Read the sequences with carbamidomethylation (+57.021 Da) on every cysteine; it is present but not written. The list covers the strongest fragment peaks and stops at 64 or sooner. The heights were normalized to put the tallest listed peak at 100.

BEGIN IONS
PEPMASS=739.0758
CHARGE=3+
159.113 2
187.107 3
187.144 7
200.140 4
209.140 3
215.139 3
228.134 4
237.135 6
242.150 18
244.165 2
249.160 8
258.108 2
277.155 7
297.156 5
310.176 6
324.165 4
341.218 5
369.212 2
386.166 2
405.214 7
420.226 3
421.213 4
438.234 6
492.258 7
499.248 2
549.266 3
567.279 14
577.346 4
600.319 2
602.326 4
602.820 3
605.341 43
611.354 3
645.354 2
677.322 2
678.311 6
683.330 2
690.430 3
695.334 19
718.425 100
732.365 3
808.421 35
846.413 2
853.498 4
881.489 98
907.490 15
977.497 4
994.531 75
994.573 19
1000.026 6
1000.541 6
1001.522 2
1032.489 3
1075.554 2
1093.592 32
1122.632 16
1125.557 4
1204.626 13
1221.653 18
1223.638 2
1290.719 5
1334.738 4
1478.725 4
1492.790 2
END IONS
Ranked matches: {"HVSPAILYIQVSVLQEQYK": "secure, 99%"}
Mods: none; Chemical formula: C103H163N25O29; Mass error: +0.3 ppm; Bond coverage: 15 of 18; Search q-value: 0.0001
Assigned peaks: int VS-CO = 159.11, int VS = 187.11, int QV-CO = 200.14, a2 = 209.14, int QV = 228.13, b2 = 237.14, int IQ = 242.15, int LY-CO = 249.16, int QE = 258.11, int LY = 277.16, y2 = 310.18, b3 = 324.17, int IQV = 341.22, int SPAI = 369.21, int QEQ = 386.17, int YIQ = 405.21, y3-H2O = 420.23, y3 = 438.23, b5 = 492.26, int LQEQ = 499.25, y4-H2O = 549.27, y4 = 567.28, a6 = 577.35, y10-H2O^2 = 602.33, y10-NH3^2 = 602.82, b6 = 605.34, b11^2 = 611.35, y5-H2O = 677.32, y5-NH3 = 678.31, a7 = 690.43, y5 = 695.33, b7 = 718.43, y6 = 808.42, a8 = 853.50, b8 = 881.49, y7 = 907.49, y8-NH3 = 977.50, y8 = 994.53, b9 = 994.57, y9 = 1093.59, b10 = 1122.63, y10-NH3 = 1204.63, y10 = 1221.65, b12-H2O = 1290.72, y11 = 1334.74

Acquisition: The biological material was derived from Arabidopsis thaliana. Recorded for this sample: strain: Col-0; material: root; treatment: biotin 150 µM, 1 h; extract: streptavidin pull-down of biotinylated proteins. Peptides were produced with trypsin as the protease. Run on Q Exactive HF. Note that fragments of known charge are reported as if singly charged.